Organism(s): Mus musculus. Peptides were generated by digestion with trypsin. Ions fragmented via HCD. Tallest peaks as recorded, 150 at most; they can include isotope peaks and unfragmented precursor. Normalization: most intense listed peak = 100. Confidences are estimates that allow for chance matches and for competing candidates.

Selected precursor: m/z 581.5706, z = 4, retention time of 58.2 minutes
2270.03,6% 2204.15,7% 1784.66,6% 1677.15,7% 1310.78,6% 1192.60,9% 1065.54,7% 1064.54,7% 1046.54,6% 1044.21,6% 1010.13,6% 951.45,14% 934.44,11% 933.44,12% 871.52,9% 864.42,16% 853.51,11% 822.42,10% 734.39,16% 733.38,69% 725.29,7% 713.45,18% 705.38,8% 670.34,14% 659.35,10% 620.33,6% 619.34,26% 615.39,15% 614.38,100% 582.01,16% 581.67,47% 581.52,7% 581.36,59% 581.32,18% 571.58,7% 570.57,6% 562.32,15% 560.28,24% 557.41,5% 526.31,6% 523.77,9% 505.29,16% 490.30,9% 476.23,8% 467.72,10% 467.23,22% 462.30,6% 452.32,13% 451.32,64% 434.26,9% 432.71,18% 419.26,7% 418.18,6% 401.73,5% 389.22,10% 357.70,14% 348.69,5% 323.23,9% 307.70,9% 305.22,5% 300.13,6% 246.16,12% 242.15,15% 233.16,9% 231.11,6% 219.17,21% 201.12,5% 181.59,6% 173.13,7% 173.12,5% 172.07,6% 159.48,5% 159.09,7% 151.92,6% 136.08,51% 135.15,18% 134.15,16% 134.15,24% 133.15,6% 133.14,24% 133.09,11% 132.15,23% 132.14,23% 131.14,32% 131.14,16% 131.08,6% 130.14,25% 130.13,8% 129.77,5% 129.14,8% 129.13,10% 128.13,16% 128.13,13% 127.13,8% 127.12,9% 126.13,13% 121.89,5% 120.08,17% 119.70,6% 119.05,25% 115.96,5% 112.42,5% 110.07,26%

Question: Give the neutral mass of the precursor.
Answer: Take the m/z, subtract 1.00728, multiply what remains by 4, and you get 2322.253 Da.

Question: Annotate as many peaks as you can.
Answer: 451.32 y1, 614.38 y2, 307.70 y2(2+), 713.45 y3, 871.52 y5, 434.26 b1, 505.29 b2, 562.32 b3, 619.34 b4, 733.38 b5, 864.42 b6, 951.45 b7, 1064.54 b8, 1192.60 b9, 853.51 y5-18, 933.44 b7-18, 1046.54 b8-18, 705.38 a5, 172.07 int GN, 173.13 int SI-28, 201.12 int SI, 242.15 int IQ, 300.13 int AGGN, 389.22 int IQF, 120.08 F immonium, 136.08 Y immonium, 305.22 intact tag, 126.13 tag reporter, 127.12 tag reporter, 127.13 tag reporter, 128.13 tag reporter, 128.13 tag reporter, 129.13 tag reporter, 129.14 tag reporter, 130.13 tag reporter, 130.14 tag reporter, 131.14 tag reporter, 131.14 tag reporter, 132.14 tag reporter, 132.15 tag reporter, 133.14 tag reporter, 133.15 tag reporter, 134.15 tag reporter, 134.15 tag reporter, 135.15 tag reporter, 452.32 y1 13C, 615.39 y2 13C, 620.33 b4 13C, 734.39 b5 13C, 934.44 b7-18 13C, 1065.54 b8 13C

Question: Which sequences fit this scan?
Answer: (tmtpro)-EAGGNMSIQFLGTVYK(tmtpro) [99%]

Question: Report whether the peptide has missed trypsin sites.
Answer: None were missed.

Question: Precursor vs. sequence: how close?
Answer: Error in ppm: -0.3 (calculated m/z 581.5708).

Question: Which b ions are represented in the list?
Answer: b1, b2, b3, b4, b5, b6, b7, b8 and b9.

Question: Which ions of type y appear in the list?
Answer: y1, y2, y3 and y5.